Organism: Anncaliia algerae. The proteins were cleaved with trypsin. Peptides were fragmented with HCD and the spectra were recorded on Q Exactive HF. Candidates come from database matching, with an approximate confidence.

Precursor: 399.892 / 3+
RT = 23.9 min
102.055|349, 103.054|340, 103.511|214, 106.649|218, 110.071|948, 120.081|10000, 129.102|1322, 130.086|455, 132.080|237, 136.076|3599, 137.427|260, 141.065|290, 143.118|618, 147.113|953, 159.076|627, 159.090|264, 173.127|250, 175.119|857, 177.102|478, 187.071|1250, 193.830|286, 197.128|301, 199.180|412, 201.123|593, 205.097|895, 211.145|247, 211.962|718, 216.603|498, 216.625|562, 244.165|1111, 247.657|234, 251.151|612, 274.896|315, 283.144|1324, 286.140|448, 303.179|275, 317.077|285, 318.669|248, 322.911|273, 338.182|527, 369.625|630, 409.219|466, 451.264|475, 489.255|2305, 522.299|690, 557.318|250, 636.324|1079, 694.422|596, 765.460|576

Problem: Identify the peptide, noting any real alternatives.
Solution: FGEVASIHLPK 99%

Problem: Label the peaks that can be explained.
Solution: [(147.11, "y1"), (244.17, "y2"), (247.66, "y4^2+"), (694.42, "y6"), (765.46, "y7"), (205.10, "b2"), (129.10, "y1-H2O"), (130.09, "y1-NH3"), (177.10, "a2"), (286.14, "internal GEV"), (338.18, "internal SIH"), (409.22, "internal ASIH"), (451.26, "internal SIHL"), (102.06, "imm E"), (110.07, "imm H"), (120.08, "imm F")]

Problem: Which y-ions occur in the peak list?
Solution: y1, y2, y4, y6 and y7.

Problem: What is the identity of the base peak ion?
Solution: The ion imm F gives the peak at m/z 120.081; it corresponds to the immonium ion of phenylalanine.

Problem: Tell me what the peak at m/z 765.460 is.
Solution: Peak at m/z 765.460, assigned y7: the last 7 residues (ASIHLPK), charge 1+.